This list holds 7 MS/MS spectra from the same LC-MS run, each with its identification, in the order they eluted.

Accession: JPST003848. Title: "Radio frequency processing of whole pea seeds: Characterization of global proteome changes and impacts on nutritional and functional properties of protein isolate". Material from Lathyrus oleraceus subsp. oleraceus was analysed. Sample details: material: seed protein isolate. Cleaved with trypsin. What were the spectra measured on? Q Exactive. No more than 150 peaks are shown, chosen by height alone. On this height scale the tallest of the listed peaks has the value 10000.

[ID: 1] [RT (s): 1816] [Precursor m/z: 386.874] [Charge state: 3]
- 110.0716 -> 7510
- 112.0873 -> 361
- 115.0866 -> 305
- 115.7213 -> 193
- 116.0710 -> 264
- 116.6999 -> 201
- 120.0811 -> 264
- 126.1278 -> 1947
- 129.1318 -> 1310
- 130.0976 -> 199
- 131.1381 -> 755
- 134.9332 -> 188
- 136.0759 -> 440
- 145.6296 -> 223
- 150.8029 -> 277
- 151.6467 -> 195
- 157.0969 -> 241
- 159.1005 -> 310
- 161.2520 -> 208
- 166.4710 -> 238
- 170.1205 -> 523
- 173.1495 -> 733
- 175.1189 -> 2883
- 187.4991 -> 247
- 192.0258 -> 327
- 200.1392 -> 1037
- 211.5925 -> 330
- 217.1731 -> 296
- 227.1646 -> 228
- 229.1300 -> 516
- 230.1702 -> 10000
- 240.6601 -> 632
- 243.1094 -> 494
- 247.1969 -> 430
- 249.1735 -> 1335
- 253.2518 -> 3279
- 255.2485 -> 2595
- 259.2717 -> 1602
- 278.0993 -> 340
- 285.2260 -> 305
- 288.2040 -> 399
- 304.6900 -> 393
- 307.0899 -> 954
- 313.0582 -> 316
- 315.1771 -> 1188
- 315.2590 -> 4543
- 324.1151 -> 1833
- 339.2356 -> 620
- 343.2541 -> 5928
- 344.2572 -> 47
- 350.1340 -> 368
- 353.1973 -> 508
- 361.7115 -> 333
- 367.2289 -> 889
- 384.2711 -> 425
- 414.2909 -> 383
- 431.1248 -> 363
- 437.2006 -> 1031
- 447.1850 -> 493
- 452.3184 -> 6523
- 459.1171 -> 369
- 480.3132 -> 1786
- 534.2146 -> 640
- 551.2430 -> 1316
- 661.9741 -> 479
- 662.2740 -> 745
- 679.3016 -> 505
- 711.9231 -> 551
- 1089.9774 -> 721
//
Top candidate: [+229.1629]-LHQNIC[+45.9877]R
Confidence in the match: 0.90
Alternative assignments: none in contention
Peaks accounted for: y1 175.1189, y2 324.1151, y3 437.2006, y4 551.2430, y5 679.3016, b1 343.2541, b2 480.3132, b2 2+ 240.6601, b3 2+ 304.6900, b4 2+ 361.7115, y2-NH3 307.0899, y4-NH3 534.2146, y5-NH3 662.2740, b4-NH3 2+ 353.1973, a1 315.2590, a2 452.3184, int QN 243.1094, immonium H 110.0716, immonium R-NH3 112.0873, intact tag 230.1702, reporter ion 126.1278, reporter ion 129.1318, reporter ion 131.1381, b1 iso1 344.2572

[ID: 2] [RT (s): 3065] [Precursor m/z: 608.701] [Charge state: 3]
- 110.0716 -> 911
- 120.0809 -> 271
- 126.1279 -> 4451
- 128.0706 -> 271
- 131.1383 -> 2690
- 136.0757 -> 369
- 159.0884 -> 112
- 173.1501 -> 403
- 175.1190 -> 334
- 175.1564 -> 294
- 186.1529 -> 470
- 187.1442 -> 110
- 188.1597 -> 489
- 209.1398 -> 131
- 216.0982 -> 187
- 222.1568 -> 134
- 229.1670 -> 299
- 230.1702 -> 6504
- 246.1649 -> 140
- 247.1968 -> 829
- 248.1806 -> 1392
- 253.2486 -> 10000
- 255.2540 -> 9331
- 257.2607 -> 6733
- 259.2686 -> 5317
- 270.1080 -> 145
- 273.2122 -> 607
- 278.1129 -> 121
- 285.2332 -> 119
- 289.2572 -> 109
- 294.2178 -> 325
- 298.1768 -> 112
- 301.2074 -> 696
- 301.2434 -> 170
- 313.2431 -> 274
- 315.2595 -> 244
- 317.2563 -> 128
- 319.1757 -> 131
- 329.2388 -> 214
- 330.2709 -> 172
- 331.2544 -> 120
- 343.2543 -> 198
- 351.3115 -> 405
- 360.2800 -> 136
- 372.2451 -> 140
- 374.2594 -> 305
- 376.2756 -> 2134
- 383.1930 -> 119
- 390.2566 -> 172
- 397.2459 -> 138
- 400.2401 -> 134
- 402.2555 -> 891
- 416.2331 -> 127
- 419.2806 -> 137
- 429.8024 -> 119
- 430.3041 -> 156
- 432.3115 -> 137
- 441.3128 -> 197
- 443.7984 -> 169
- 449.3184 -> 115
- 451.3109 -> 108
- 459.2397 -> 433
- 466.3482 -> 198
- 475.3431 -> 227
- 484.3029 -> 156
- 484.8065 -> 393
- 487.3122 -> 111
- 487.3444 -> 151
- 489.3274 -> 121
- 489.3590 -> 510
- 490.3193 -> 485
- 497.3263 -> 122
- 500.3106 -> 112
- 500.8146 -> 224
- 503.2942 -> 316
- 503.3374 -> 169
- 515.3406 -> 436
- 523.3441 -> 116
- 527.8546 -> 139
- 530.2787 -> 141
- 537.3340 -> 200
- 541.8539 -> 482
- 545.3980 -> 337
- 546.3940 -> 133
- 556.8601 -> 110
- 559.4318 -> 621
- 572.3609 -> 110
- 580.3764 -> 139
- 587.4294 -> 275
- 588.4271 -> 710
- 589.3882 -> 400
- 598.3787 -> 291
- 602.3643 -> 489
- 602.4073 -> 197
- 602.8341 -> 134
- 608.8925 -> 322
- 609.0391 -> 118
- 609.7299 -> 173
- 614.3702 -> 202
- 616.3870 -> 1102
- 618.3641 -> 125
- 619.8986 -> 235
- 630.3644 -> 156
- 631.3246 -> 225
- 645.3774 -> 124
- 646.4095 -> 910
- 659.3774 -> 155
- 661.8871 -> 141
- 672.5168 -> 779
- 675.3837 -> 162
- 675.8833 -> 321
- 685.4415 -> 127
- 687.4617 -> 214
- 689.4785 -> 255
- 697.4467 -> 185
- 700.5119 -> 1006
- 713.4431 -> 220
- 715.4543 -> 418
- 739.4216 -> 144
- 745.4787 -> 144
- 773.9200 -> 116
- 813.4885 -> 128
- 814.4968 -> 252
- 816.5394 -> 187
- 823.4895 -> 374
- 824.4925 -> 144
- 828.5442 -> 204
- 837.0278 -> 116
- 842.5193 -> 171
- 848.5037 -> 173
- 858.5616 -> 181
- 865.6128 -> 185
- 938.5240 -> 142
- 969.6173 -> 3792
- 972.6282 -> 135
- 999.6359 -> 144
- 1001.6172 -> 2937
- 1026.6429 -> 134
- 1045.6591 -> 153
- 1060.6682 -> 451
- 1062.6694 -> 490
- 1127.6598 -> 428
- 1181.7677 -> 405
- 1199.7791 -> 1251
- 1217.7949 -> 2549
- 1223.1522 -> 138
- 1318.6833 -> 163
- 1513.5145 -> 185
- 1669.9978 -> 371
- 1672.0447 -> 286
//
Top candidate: [TMT6plex]-K[TMT6plex]IWDAYNVK[TMT6plex]
Confidence in the match: 0.90
Alternative assignments: none in contention
Formula: C78[13C]12H141N16[15N]3O20
Explained intensity: 25%
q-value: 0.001
Stretches of unproven order: A5-Y6
Peaks accounted for: y1 376.2756, y2 475.3431, y3 589.3882, y5 823.4895, y6 938.5240, b1 587.4294, b1 2+ 294.2178, b2 700.5119, b3 2+ 443.7984, b4 1001.6172, b6 2+ 618.3641, b7 2+ 675.3837, y3-NH3 572.3609, a1 559.4318, a2 672.5168, immonium Y 136.0757, intact tag 230.1702, reporter ion 126.1279, reporter ion 131.1383, y5 iso1 824.4925

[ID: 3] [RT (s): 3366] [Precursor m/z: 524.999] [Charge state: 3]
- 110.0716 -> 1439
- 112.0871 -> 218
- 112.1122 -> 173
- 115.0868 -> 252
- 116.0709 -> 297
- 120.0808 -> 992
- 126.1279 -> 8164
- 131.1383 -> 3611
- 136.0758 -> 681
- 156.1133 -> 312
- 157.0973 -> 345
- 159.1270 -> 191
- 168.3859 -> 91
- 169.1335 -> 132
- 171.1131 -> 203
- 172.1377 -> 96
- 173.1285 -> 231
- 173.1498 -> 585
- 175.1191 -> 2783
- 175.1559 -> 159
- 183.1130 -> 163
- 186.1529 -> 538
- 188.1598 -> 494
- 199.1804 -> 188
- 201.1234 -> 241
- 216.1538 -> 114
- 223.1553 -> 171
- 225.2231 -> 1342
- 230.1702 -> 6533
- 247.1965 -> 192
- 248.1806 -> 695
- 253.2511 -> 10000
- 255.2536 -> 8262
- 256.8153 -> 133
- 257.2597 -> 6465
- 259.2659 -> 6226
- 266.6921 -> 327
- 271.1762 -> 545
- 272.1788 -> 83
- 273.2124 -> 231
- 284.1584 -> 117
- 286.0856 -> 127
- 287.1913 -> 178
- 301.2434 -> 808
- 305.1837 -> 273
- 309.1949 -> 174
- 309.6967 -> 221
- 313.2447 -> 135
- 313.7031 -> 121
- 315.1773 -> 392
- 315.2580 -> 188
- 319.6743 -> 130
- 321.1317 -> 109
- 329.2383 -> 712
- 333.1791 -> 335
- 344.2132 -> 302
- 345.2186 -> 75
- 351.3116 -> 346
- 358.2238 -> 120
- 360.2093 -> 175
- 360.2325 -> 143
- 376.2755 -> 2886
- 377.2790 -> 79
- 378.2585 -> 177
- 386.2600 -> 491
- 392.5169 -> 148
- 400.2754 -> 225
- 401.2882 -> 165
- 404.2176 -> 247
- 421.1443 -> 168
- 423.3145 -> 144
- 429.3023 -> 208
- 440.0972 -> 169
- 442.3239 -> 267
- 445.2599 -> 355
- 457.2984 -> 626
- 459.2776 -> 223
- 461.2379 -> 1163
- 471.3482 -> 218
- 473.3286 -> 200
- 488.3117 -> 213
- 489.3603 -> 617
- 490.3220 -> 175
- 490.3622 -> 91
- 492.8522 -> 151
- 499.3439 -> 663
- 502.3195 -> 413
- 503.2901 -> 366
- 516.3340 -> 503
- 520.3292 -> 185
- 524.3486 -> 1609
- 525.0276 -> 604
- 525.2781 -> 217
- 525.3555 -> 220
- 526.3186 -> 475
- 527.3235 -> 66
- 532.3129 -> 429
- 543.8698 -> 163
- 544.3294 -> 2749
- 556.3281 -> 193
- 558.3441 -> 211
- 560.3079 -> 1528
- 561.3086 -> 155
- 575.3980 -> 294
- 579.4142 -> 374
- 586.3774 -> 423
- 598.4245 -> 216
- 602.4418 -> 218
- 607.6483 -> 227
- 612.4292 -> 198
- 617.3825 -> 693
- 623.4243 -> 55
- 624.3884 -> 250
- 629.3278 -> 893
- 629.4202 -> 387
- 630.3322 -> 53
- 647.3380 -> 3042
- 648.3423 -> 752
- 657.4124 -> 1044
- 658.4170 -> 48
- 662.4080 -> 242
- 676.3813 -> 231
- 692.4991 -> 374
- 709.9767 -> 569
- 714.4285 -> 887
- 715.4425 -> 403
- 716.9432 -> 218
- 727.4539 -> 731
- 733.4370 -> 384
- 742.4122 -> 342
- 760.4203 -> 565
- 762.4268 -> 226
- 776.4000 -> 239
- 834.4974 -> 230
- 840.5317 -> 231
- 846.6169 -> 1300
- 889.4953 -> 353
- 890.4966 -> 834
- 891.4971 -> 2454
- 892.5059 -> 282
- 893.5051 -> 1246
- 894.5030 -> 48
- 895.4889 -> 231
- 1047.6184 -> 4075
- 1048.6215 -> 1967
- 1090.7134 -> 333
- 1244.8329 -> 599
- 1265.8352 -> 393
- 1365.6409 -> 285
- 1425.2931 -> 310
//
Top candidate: [TMT6plex]-VAVSFTHIIK[TMT6plex]
Confidence in the match: 0.90
Alternative assignments: none in contention
Formula: C69[13C]8H127N15[15N]2O17
Explained intensity: 24%
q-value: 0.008
Stretches of unproven order: none
Peaks accounted for: y1 376.2755, y2 489.3603, y3 602.4418, b1 329.2383, b2 400.2754, b3 499.3439, b4 586.3774, b5 733.4370, b6 834.4974, b5-H2O 715.4425, a1 301.2434, a3 471.3482, immonium H 110.0716, immonium F 120.0808, intact tag 230.1702, reporter ion 126.1279, reporter ion 131.1383, y1 iso1 377.2790, y2 iso1 490.3622

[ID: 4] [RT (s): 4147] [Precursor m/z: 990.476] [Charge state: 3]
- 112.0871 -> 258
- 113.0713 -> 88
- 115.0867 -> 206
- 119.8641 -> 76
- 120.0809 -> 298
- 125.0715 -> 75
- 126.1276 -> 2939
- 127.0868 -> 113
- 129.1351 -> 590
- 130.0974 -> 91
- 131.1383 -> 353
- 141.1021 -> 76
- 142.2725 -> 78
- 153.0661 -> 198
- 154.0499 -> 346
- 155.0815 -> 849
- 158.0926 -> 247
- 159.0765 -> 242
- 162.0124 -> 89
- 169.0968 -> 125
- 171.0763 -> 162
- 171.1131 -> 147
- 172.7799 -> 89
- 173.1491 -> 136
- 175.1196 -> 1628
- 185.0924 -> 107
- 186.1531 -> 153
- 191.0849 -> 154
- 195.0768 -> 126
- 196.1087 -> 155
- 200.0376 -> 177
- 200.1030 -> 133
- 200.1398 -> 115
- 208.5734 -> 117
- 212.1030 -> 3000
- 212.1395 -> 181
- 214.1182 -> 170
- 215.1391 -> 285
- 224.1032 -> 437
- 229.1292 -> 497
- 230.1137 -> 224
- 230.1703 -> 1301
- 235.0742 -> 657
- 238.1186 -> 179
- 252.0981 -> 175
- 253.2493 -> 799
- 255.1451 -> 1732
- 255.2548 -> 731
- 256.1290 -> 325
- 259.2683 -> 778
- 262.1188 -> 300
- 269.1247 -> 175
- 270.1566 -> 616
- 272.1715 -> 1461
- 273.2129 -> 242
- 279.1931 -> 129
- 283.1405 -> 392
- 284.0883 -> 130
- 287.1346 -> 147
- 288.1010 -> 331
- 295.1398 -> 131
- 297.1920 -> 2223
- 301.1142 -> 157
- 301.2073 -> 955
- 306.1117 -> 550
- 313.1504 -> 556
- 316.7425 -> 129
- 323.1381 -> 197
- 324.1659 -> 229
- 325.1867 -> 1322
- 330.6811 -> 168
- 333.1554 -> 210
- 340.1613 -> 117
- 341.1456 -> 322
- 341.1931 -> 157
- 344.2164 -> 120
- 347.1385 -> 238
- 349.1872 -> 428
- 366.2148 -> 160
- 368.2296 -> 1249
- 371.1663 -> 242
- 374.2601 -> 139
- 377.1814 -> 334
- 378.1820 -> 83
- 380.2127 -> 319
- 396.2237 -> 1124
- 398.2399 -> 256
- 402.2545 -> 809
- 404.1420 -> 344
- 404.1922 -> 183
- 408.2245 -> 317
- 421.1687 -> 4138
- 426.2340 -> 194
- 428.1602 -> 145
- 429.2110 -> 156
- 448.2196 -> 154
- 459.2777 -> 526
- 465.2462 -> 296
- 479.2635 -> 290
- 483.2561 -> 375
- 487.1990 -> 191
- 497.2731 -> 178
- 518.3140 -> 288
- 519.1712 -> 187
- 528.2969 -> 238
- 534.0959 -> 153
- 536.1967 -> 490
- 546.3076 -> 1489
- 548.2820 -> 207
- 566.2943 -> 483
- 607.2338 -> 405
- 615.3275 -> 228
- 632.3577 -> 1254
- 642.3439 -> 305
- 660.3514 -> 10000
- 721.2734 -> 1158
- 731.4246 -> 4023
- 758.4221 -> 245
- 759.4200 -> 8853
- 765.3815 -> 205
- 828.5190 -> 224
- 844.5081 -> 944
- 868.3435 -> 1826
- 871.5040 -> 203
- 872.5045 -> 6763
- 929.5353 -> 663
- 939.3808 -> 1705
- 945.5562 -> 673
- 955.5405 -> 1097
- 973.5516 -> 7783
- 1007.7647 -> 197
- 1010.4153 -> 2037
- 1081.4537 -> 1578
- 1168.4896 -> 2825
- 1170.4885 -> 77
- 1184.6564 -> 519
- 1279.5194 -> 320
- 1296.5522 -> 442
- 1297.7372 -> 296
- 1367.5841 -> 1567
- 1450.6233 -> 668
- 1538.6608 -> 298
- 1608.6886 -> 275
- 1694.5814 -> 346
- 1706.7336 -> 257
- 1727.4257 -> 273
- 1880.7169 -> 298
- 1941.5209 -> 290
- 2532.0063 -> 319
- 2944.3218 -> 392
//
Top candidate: [+229.1629]-ATGSNVITPGGLASM[+15.9949]AQSAAAFNADC[+45.9877]PR
Confidence in the match: 0.90
Alternative assignments: none in contention
Peaks accounted for: y1 175.1196, y2 272.1715, y3 421.1687, y4 536.1967, y5 607.2338, y6 721.2734, y7 868.3435, y8 939.3808, y9 1010.4153, y10 1081.4537, y11 1168.4896, y12 1296.5522, y13 1367.5841, b1 301.2073, b2 402.2545, b3 459.2777, b4 546.3076, b5 660.3514, b6 759.4200, b7 872.5045, b8 973.5516, b11 1184.6564, b12 1297.7372, y1-NH3 158.0926, y2-NH3 255.1451, y3-NH3 404.1420, y4-NH3 519.1712, y12-NH3 1279.5194, y14-CH4SO 1450.6233, y16-CH4SO 1608.6886, b4-H2O 528.2969, b5-H2O 642.3439, b8-H2O 955.5405, a1 273.2129, a2 374.2601, a4 518.3140, a5 632.3577, a6 731.4246, a7 844.5081, a8 945.5562, int PG-CO 127.0868, int PG 155.0815, int TG 159.0765, int GL 171.1131, int AQ 200.1030, int PGG 212.1030, int NV 214.1182, int IT 215.1391, int SAA 230.1137, int SM[+15.9949] 235.0742, int TPG-H2O 238.1186, int TPG 256.1290, int FN 262.1188, int AQS-H2O 269.1247, int AQS 287.1346, int ASM[+15.9949]-H2O 288.1010, int NAD 301.1142, int ASM[+15.9949] 306.1117, int TPGG 313.1504, int PGGL 325.1867, int AFN 333.1554, int M[+15.9949]AQ 347.1385, int PGGLA 396.2237, int AAFN 404.1922, int PGGLAS 483.2561, immonium R-NH3 112.0871, immonium F 120.0809, intact tag 230.1703, reporter ion 126.1276, reporter ion 129.1351, reporter ion 131.1383

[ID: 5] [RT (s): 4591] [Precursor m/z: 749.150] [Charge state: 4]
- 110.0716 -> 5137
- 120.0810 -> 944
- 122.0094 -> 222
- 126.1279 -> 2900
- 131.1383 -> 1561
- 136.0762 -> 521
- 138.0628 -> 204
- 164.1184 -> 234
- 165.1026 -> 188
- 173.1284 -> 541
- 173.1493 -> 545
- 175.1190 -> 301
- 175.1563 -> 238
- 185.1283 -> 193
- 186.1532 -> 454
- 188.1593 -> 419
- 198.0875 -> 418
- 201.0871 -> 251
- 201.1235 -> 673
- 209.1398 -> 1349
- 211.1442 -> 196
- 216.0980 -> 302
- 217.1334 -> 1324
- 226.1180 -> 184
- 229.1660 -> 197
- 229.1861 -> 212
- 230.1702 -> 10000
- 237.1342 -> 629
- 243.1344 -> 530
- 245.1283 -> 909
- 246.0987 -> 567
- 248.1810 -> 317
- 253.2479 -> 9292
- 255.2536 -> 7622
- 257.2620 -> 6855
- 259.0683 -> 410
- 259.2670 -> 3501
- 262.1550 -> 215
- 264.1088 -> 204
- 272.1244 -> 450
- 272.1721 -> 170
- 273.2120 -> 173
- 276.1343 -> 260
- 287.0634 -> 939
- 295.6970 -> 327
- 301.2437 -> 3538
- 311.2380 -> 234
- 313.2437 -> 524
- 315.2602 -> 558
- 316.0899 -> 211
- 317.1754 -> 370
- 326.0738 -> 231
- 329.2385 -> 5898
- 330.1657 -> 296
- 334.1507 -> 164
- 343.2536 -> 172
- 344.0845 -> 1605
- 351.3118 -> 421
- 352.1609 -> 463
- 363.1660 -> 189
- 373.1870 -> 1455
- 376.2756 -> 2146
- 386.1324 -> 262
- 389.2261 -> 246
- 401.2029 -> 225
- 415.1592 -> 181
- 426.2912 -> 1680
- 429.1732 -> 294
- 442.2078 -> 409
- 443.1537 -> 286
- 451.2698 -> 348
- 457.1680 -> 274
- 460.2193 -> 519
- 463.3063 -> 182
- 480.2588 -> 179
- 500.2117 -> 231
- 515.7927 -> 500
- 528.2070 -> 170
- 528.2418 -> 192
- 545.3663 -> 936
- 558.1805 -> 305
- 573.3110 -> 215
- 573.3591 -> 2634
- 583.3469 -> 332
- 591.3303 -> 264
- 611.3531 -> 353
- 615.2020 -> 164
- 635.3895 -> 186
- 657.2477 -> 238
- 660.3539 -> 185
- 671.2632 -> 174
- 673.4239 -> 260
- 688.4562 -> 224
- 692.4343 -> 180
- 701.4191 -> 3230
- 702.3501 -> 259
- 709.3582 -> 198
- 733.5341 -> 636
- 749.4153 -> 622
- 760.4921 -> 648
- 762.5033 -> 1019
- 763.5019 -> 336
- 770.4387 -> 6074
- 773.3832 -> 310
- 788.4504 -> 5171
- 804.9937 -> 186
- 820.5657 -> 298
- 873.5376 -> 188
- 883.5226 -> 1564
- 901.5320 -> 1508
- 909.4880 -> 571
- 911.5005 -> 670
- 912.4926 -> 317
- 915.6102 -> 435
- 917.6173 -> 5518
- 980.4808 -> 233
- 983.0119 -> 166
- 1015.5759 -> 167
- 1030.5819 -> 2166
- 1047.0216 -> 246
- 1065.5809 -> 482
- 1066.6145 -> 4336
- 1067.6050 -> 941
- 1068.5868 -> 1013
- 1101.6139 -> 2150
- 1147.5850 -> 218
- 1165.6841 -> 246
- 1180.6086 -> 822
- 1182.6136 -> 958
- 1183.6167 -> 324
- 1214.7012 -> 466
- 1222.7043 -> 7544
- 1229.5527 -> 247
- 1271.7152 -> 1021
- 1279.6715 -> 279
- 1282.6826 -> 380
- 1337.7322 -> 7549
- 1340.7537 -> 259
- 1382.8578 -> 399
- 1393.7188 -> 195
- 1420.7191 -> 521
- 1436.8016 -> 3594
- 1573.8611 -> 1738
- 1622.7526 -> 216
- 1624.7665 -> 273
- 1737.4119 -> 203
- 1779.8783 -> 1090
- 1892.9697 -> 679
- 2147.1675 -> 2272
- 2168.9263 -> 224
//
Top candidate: [+229.1629]-VPFQSLEALGC[+45.9877]HVDGVC[+45.9877]PSK[+229.1629]K[+229.1629]
Confidence in the match: 0.90
Alternative assignments: none in contention
Peaks accounted for: y1 376.2756, y2 733.5341, y3 820.5657, y4 917.6173, y5 1066.6145, y6 1165.6841, y6 2+ 583.3469, y7 1222.7043, y8 1337.7322, y9 1436.8016, y10 1573.8611, y12 1779.8783, y13 1892.9697, y15 2+ 1047.0216, b1 329.2385, b2 426.2912, b3 573.3591, b4 701.4191, b5 788.4504, b6 901.5320, b7 1030.5819, b8 1101.6139, b9 1214.7012, b10 1271.7152, b11 1420.7191, b5-H2O 770.4387, b6-H2O 883.5226, a1 301.2437, a3 545.3663, a4 673.4239, a6 873.5376, int SL-CO 173.1284, int AL 185.1283, int QS-H2O 198.0875, int EA 201.0871, int SL 201.1235, int HV-CO 209.1398, int QS 216.0980, int PF-CO 217.1334, int HV 237.1342, int LE 243.1344, int PF 245.1283, int C[+45.9877]H-CO 259.0683, int VDG 272.1244, int FQ 276.1343, int C[+45.9877]H 287.0634, int SLE 330.1657, int GC[+45.9877]H 344.0845, int HVD 352.1609, int FQS 363.1660, int PFQ 373.1870, int C[+45.9877]HV 386.1324, int SLEA 401.2029, int GC[+45.9877]HV 443.1537, int LGC[+45.9877]H 457.1680, int PFQS 460.2193, int PFQSLE 702.3501, immonium H 110.0716, immonium F 120.0810, intact tag 230.1702, reporter ion 126.1279, reporter ion 131.1383

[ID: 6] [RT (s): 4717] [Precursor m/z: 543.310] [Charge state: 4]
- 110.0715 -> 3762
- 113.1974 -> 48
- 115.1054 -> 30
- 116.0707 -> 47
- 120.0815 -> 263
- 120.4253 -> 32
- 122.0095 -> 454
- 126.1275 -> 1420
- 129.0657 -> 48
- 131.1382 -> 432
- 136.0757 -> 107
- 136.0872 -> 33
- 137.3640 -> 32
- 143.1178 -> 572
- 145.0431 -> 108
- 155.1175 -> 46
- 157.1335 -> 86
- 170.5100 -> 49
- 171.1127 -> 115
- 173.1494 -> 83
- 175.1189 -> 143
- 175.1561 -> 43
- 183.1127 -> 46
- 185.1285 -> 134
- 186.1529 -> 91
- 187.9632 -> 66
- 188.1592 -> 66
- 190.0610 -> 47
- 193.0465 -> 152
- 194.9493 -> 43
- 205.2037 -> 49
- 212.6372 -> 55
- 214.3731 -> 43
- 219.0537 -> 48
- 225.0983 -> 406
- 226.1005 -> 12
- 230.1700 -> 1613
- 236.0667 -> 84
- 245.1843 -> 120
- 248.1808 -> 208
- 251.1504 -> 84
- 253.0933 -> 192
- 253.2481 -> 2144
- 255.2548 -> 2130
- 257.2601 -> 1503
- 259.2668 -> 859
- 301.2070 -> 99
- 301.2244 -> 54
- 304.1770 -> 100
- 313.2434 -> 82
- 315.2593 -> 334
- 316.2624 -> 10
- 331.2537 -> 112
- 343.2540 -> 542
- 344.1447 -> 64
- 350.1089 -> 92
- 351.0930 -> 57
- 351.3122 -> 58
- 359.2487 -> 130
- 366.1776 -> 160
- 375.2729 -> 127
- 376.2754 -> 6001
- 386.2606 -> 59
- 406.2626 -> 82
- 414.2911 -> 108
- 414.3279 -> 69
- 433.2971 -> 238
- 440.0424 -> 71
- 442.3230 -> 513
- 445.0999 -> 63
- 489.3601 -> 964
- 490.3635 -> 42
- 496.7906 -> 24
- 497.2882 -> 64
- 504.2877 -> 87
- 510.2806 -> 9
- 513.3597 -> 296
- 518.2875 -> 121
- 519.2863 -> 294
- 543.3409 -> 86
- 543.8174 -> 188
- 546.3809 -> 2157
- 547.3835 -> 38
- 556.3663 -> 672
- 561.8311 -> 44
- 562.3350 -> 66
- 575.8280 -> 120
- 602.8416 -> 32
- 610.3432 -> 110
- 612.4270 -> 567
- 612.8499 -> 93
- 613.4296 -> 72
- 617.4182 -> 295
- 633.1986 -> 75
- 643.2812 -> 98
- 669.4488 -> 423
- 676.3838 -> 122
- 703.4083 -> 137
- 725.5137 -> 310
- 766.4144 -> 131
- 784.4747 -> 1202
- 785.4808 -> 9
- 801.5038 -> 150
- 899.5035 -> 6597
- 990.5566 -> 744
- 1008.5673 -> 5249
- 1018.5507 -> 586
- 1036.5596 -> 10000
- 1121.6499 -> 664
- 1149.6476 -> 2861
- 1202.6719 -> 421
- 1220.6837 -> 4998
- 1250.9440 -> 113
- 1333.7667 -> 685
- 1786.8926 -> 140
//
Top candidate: [+229.1629]-IVNLDDHIALAC[+45.9877]AGLK[+229.1629]
Confidence in the match: 0.90
Alternative assignments: none in contention
Peaks accounted for: y1 376.2754, y2 489.3601, y2 2+ 245.1843, y3 546.3809, y4 617.4182, y5 766.4144, b1 343.2540, b2 442.3230, b3 556.3663, b4 669.4488, b5 784.4747, b6 899.5035, b7 1036.5596, b8 1149.6476, b9 1220.6837, b10 1333.7667, y1-NH3 359.2487, b7-H2O 1018.5507, b9-H2O 1202.6719, a1 315.2593, a2 414.3279, a7 1008.5673, a8 1121.6499, int AG 129.0657, int GL-CO 143.1178, int IA-CO 157.1335, int GL 171.1127, int IA 185.1285, int DH-CO 225.0983, int HI 251.1504, int DH 253.0933, int LDD 344.1447, int DHI 366.1776, immonium H 110.0715, intact tag 230.1700, reporter ion 126.1275, reporter ion 131.1382, int DH-CO iso1 226.1005, a1 iso1 316.2624, y2 iso1 490.3635, y3 iso1 547.3835, b5 iso1 785.4808

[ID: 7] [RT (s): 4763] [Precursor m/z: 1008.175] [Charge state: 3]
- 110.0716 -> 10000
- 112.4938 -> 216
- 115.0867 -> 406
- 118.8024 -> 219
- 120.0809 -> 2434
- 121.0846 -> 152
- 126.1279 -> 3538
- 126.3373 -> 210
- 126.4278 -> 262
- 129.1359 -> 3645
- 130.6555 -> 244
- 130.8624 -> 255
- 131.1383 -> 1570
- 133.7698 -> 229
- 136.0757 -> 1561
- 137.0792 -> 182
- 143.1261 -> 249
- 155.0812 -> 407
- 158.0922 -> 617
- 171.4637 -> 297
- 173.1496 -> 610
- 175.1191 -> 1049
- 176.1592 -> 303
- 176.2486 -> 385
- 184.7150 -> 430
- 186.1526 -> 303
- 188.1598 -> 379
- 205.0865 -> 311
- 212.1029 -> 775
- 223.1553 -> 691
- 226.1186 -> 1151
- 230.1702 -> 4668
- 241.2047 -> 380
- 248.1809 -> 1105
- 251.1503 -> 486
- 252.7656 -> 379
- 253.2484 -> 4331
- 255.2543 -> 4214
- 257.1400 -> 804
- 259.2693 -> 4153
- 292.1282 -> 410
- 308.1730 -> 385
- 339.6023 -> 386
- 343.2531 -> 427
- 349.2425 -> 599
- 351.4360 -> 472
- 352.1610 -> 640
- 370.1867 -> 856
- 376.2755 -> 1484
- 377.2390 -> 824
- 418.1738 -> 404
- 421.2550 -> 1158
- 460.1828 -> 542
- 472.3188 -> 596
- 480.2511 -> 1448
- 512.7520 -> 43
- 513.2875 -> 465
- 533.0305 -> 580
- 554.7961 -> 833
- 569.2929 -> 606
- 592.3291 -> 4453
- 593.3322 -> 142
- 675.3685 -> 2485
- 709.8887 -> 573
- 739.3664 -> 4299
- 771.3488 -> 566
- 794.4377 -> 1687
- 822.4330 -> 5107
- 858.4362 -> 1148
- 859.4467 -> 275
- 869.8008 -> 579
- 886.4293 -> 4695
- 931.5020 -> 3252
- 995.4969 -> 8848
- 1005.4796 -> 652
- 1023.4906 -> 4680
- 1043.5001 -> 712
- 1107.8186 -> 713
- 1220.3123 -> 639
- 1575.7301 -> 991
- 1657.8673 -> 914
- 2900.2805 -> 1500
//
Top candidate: [TMT6plex]-FSQM[Oxidation]FHLIPTPQGSYYVMNDVFR
Confidence in the match: 0.90
Alternative assignments: none in contention
Formula: C137[13C]4H205N32[15N]O37S2
Explained intensity: 61%
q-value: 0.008
Stretches of unproven order: S2-Q3, L7-T10, P11-Y15, Y16-D20, V21-F22
Peaks accounted for: y1 175.1191, y3 421.2550, y8 1043.5001, y13 1575.7301, b1 377.2390, b3 592.3291, b4 739.3664, b5 886.4293, b6 1023.4906, y1-NH3 158.0922, b4-CH4SO 675.3685, b5-CH4SO 822.4330, b6-H2O 1005.4796, a1 349.2425, a5 858.4362, a6 995.4969, int VMND 460.1828, immonium H 110.0716, immonium F 120.0809, immonium Y 136.0757, intact tag 230.1702, reporter ion 126.1279, reporter ion 129.1359, reporter ion 131.1383, immonium F iso1 121.0846, immonium Y iso1 137.0792, b3 iso1 593.3322, a5 iso1 859.4467